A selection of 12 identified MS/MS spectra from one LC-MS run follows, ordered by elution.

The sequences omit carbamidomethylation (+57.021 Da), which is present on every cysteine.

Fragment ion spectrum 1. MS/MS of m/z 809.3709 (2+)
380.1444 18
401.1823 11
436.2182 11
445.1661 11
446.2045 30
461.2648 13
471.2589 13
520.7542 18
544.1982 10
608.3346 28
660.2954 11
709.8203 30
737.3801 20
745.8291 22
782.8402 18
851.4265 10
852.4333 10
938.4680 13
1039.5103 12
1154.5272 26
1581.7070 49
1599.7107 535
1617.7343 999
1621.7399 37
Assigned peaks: 461.26 y4 | 608.33 y5 | 737.38 y6 | 851.43 y7 | 938.47 y8 | 1039.51 y9 | 1154.53 y10 | 709.82 y12^2+ | 446.20 b4-H2O | 1617.73 parent | 852.43 y7 iso1
Peptide call: QATYDTSNEFADKK [good]
Precursor mass error: -2.8 ppm
Source protein: Sorting nexin MVP1 (MVP1, P40959)
Protein positions: 252-265
Species: Saccharomyces cerevisiae
Order not fixed by the main ion series: Q1-A2, T3-Y4, A11-K14

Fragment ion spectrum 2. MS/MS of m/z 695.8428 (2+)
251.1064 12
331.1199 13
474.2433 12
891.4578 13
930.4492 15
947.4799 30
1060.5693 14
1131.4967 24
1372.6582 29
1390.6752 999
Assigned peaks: 947.48 y8 | 474.24 y8^2+ | 1060.57 y9 | 331.12 b3 | 1131.50 b10 | 930.45 y8-NH3 | 1390.68 parent
Peptide call: DSQLGSREEELK [good]
Precursor mass error: -1.8 ppm
Source protein: Spindle pole body component 110 (SPC110, P32380)
Protein positions: 401-412
Species: Saccharomyces cerevisiae
Order not fixed by the main ion series: D1-Q3, G5-E10, L11-K12

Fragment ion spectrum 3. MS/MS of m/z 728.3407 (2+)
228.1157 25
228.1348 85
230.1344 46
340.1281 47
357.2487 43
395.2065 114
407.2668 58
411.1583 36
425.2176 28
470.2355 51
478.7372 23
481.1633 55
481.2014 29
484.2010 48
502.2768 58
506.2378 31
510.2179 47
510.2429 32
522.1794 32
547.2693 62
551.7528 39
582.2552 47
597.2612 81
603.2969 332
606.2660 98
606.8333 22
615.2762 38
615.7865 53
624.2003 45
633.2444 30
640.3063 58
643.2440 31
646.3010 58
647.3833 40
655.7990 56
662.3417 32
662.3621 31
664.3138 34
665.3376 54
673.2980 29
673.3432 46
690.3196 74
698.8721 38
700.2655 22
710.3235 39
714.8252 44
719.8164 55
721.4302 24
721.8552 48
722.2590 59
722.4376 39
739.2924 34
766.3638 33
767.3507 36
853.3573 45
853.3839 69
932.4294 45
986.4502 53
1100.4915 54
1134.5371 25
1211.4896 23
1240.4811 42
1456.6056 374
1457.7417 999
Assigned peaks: 603.30 y5 | 766.36 y6 | 986.45 y8 | 1100.49 y9 | 664.31 y11^2+ | 228.13 b3 | 470.24 b5 | 690.32 b7 | 853.38 b8 | 606.27 y10-NH3^2+ | 655.80 y11-NH3^2+ | 673.30 b7-NH3 | 932.43 b9-H2O
Peptide call: GAVQNGYYPEETK [firm]
Precursor mass error: -0.6 ppm
Source protein: Probable DNA-binding protein SNT1 (SNT1, P25357)
Protein positions: 854-866
Species: Saccharomyces cerevisiae
Order not fixed by the main ion series: G1-A2, G6-Y7, P9-K13

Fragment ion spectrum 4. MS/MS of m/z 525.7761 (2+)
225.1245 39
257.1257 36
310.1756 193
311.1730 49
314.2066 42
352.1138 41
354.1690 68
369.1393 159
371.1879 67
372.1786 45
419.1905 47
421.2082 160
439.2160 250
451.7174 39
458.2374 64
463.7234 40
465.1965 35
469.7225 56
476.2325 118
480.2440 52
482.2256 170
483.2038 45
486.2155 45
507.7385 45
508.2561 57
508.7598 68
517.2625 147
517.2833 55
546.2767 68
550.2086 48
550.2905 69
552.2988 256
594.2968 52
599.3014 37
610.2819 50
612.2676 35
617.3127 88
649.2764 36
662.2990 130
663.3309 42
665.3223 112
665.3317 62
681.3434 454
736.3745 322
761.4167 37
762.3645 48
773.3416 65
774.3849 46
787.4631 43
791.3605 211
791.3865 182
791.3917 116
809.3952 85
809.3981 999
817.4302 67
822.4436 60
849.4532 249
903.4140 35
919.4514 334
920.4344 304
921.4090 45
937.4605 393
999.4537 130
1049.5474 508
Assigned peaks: 310.18 y2 | 439.22 y3 | 552.30 y4 | 681.34 y5 | 809.40 y6 | 937.46 y7 | 421.21 y3-H2O | 663.33 y5-H2O | 791.39 y6-H2O | 919.45 y7-H2O | 920.43 y7-NH3 | 225.12 b2-NH3 | 482.23 b4-NH3 | 517.26 parent-NH3^2+ | 257.13 int QQ | 371.19 int QEL
Peptide call: LQQELEYK [firm]
Precursor mass error: -1.6 ppm
Source protein: Kinesin-related protein SMY1 (SMY1, P32364)
Protein positions: 491-498
Species: Saccharomyces cerevisiae
Order not fixed by the main ion series: Y7-K8

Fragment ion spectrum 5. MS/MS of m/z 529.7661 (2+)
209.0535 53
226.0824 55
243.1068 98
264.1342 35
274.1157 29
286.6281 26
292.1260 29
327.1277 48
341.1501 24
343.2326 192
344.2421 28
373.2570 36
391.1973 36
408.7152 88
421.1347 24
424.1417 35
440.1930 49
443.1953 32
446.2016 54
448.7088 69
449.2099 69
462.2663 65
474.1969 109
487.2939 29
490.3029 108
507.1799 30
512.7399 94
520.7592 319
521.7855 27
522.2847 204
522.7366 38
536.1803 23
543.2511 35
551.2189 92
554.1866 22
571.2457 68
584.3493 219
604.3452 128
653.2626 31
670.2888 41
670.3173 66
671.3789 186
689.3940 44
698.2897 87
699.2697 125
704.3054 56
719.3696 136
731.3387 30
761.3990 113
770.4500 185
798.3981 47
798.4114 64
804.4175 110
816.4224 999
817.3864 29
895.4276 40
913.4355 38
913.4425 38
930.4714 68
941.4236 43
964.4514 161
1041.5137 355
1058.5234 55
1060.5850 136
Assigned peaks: 343.23 y3 | 490.30 y4 | 604.35 y5 | 719.37 y6 | 816.42 y7 | 408.72 y7^2+ | 930.47 y8 | 243.11 b2 | 798.41 y7-H2O | 913.44 y8-NH3 | 226.08 b2-NH3 | 551.22 b5-H2O | 698.29 b6-H2O | 699.27 b6-NH3 | 520.76 parent-H2O^2+ | 1058.52 parent | 327.13 int NPD | 474.20 int PDNF | 571.25 int PDNFP | 670.32 int PDNFPV
Peptide call: QNPDNFPVK [firm]
Precursor mass error: -1.5 ppm
Source protein: Dicarboxylic amino acid permease (DIP5, P53388)
Protein positions: 31-39
Species: Saccharomyces cerevisiae
Order not fixed by the main ion series: P7-K9

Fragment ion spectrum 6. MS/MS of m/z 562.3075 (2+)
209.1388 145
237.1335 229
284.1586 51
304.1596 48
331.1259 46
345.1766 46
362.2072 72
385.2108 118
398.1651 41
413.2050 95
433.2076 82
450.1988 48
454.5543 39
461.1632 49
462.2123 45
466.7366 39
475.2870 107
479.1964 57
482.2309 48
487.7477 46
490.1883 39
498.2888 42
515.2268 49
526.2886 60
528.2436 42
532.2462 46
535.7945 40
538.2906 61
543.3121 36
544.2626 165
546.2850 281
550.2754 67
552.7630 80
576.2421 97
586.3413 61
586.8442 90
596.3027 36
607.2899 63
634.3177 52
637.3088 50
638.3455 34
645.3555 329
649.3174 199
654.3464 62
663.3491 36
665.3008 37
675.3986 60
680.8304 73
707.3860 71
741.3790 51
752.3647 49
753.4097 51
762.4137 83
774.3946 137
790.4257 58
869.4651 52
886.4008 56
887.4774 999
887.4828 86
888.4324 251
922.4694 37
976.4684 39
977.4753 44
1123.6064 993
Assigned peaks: 362.21 y3 | 475.29 y4 | 675.40 y6 | 790.43 y7 | 887.48 y8 | 237.13 b2 | 649.32 b6 | 762.41 b7 | 345.18 y3-NH3 | 869.47 y8-H2O | 209.14 a2 | 1123.61 parent
Peptide call: HVPDSLLQSK [firm]
Precursor mass error: -2.6 ppm
Source protein: Factor arrest protein 8 (FAR8, Q05040)
Protein positions: 78-87
Species: Saccharomyces cerevisiae
Order not fixed by the main ion series: H1-V2, S5-L6, Q8-K10

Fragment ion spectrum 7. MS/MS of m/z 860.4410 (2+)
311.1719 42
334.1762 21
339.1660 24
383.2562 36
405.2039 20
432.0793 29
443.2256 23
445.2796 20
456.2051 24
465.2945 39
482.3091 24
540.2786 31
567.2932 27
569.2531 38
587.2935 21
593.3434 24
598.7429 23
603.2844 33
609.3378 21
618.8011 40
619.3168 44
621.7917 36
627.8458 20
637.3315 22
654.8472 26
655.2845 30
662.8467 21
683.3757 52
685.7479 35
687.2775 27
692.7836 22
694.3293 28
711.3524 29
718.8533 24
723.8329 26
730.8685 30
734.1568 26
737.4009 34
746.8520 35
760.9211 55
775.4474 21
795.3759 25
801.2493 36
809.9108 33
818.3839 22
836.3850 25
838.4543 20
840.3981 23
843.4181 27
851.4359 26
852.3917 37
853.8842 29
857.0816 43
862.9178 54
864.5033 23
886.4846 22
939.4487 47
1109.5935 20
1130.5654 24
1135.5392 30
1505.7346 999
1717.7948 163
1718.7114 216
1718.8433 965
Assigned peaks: 711.35 y6 | 840.40 y7 | 939.45 y8 | 1505.73 y13 | 809.91 y14^2+ | 694.33 y6-NH3 | 851.44 parent-H2O^2+ | 311.17 int PVN
Peptide call: TLPVNQQVESCGFLK [good]
Precursor mass error: +0.8 ppm
Source protein: U3 small nucleolar RNA-associated protein 13 (UTP13, Q05946)
Protein positions: 236-250
Species: Saccharomyces cerevisiae
Order not fixed by the main ion series: P3-Q7, S10-K15

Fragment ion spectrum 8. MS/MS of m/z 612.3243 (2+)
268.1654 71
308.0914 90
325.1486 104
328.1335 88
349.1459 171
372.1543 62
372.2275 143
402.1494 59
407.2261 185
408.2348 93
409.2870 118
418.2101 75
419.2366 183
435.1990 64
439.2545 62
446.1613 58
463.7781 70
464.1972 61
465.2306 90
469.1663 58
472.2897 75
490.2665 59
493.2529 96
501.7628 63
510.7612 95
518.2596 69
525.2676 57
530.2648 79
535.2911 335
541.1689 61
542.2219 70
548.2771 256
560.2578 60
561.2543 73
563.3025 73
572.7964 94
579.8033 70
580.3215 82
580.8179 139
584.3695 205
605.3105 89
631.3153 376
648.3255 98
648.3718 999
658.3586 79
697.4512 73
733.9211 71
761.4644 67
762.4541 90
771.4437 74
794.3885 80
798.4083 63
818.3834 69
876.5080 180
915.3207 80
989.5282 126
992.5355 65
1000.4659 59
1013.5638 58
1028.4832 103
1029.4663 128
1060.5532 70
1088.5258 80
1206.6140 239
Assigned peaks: 407.23 y3 | 535.29 y4 | 648.37 y5 | 761.46 y6 | 989.53 y8 | 349.15 b3 | 518.26 y4-NH3 | 584.37 y5-CH4SO | 697.45 y6-CH4SO | 530.26 y9-NH3^2+ | 446.16 b4-NH3 | 580.32 parent-CH4SO^2+
Peptide call: FSNNILQM[Oxidation]LK [firm]
Precursor mass error: -3.2 ppm
Source protein: Vesicular-fusion protein SEC18 (SEC18, P18759)
Protein positions: 639-648
Species: Saccharomyces cerevisiae
Order not fixed by the main ion series: F1-S2, M8-K10

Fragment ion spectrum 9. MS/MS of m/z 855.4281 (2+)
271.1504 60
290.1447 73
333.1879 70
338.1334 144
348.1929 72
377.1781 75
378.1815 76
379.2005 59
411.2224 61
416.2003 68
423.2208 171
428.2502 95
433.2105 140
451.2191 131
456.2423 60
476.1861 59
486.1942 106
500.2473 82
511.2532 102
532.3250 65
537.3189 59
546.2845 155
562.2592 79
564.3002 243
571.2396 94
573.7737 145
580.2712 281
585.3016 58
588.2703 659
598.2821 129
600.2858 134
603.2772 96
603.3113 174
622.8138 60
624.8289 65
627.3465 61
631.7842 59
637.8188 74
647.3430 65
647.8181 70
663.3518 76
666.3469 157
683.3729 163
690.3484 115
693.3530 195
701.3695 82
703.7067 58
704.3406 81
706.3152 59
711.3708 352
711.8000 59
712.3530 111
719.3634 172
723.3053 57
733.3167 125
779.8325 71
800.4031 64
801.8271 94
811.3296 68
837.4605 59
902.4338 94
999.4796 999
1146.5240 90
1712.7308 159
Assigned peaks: 290.14 y2 | 377.18 y3 | 588.27 y5 | 701.37 y6 | 902.43 y8 | 999.48 y9 | 500.25 y9^2+ | 573.77 y10^2+ | 451.22 b4 | 564.30 b5 | 711.37 b6 | 571.24 y5-NH3 | 433.21 b4-H2O | 546.28 b5-H2O | 693.35 b6-H2O | 423.22 a4 | 683.37 a6 | 338.13 int SSY | 511.25 int SYLF
Peptide call: ISSYLFPNSIPNSDR [firm]
Precursor mass error: -0.2 ppm
Source protein: Glutamine sensor PIB2 (PIB2, P53191)
Protein positions: 412-426
Species: Saccharomyces cerevisiae
Order not fixed by the main ion series: I1-Y4, N8-S9, P11-N12, D14-R15
Looks chimeric with: LADVGFSMGISGTEVAR (2+), giving 456.24 b5 | 603.31 b6 | 690.35 b7 | 719.36 y7

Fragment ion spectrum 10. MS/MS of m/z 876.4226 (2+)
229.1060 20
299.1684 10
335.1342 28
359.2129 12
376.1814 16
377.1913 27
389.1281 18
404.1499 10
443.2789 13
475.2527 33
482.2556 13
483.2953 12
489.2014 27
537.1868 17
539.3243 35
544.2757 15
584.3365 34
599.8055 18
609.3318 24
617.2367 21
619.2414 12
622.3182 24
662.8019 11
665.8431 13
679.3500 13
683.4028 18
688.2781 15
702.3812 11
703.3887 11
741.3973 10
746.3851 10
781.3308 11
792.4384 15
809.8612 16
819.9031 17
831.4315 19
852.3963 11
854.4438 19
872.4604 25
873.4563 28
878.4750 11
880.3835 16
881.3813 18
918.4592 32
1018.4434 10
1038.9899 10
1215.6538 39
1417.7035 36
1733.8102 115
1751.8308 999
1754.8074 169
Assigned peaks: 376.18 y3 | 475.25 y4 | 622.32 y5 | 872.46 y7 | 1215.65 y10 | 665.84 y11^2+ | 1417.70 y12 | 335.13 b3 | 537.19 b5 | 880.38 b8 | 854.44 y7-H2O | 404.15 b4-H2O | 1751.83 parent | 881.38 b8 iso1
Peptide call: NGYSDPFVHIFVNDK [good]
Precursor mass error: -0.5 ppm
Source protein: Tricalbin-3 (TCB3, Q03640)
Protein positions: 1152-1166
Species: Saccharomyces cerevisiae
Order not fixed by the main ion series: N1-Y3, P6-V8, H9-I10, N13-K15

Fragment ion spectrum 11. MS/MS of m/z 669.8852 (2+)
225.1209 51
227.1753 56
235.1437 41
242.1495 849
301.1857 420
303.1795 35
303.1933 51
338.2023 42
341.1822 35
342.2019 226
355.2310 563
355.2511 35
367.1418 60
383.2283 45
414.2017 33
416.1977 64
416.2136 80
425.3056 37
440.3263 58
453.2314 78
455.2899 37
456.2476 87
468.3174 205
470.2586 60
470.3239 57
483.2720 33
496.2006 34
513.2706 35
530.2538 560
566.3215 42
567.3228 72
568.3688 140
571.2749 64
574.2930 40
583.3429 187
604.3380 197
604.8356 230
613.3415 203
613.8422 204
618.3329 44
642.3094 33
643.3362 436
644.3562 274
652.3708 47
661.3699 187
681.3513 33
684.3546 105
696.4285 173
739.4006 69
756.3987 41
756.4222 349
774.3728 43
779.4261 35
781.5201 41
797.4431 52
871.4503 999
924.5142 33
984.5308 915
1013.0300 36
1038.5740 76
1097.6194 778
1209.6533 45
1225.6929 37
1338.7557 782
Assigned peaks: 301.19 y3 | 416.21 y4 | 530.25 y5 | 643.34 y6 | 756.42 y7 | 871.45 y8 | 984.53 y9 | 1097.62 y10 | 613.34 y11^2+ | 242.15 b2 | 355.23 b3 | 468.32 b4 | 583.34 b5 | 696.43 b6 | 1038.57 b9 | 739.40 y7-NH3 | 604.34 y11-H2O^2+ | 604.84 y11-NH3^2+ | 225.12 b2-NH3 | 338.20 b3-NH3 | 566.32 b5-NH3 | 661.37 parent-NH3^2+ | 1338.76 parent | 227.18 int II | 342.20 int IID | 456.25 int DLLN | 470.26 int QIID | 613.84 y11^2+ iso1
Peptide call: LQIIDLLNDPGK [firm]
Precursor mass error: +0.3 ppm
Source protein: GPI transamidase component GPI17 (GPI17, Q04080)
Protein positions: 422-433
Species: Saccharomyces cerevisiae
Order not fixed by the main ion series: P10-K12

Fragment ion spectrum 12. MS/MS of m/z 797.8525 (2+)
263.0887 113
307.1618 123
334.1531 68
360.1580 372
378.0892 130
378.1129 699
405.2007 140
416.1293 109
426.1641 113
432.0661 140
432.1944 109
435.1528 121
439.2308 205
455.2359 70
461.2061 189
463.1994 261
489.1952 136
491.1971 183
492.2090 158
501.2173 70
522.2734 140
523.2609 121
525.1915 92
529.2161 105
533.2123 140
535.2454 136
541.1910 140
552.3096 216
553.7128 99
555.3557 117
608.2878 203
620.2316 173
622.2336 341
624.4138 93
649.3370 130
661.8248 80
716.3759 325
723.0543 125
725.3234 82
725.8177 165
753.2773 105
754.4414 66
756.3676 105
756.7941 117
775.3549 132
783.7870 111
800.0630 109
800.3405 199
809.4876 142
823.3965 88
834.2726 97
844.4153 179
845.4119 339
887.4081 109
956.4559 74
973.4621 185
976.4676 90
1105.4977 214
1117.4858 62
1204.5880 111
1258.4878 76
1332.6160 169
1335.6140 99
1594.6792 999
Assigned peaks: 439.23 y3 | 552.31 y4 | 844.42 y6 | 973.46 y7 | 1332.62 y10 | 263.09 b2 | 378.11 b3 | 491.20 b4 | 622.23 b5 | 463.20 a4 | 1594.68 parent | 360.16 int MDL
Peptide call: MMDLMEEYLTYR [firm]
Precursor mass error: +1.7 ppm
Source protein: Chromatin-remodeling ATPase INO80 (INO80, P53115)
Protein positions: 1327-1338
Species: Saccharomyces cerevisiae
Order not fixed by the main ion series: E7-Y8, T10-R12

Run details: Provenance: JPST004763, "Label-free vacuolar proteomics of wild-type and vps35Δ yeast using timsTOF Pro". The sample was prepared from Saccharomyces cerevisiae. Conditions of this sample: strain: BY4741; material: isolated vacuoles; genotype: vps35 deletion; time: stationary phase. Enzyme: trypsin. Instrument = timsTOF Pro.